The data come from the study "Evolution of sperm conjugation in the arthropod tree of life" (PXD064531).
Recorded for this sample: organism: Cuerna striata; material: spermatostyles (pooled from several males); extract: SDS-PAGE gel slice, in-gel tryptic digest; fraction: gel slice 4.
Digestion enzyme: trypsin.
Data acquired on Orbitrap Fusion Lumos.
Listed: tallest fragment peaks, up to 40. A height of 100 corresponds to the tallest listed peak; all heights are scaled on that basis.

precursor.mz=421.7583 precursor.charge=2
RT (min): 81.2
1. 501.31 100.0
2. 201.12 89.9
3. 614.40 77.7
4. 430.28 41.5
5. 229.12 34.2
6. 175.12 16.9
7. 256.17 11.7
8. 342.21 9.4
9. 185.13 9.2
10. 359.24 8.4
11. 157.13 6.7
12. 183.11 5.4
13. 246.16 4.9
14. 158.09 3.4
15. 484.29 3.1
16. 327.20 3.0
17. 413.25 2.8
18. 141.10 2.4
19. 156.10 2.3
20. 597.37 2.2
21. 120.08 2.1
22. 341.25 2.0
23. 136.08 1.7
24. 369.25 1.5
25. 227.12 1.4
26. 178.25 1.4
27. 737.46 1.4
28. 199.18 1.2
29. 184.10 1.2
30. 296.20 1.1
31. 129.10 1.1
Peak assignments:
157.13  internal LA-28
158.09  y1-17
175.12  y1
185.13  internal LA
201.12  a2
229.12  b2
246.16  y2
256.17  internal LAA
327.20  internal AAIA
359.24  y3
369.25  internal LLAA
430.28  y4
484.29  y5-17
501.31  y5
597.37  y6-17
614.40  y6
First choice: DLLAAIAR (confidence 0.99)
Formula: C37H67N11O11
Theoretical neutral mass: 841.5022 Da
Precursor mass error: -0.1 ppm
Matched intensity: 92%
Cleavages seen: 6 of 7
Protein: Uncharacterized protein (g.18462, A0A1B6H448)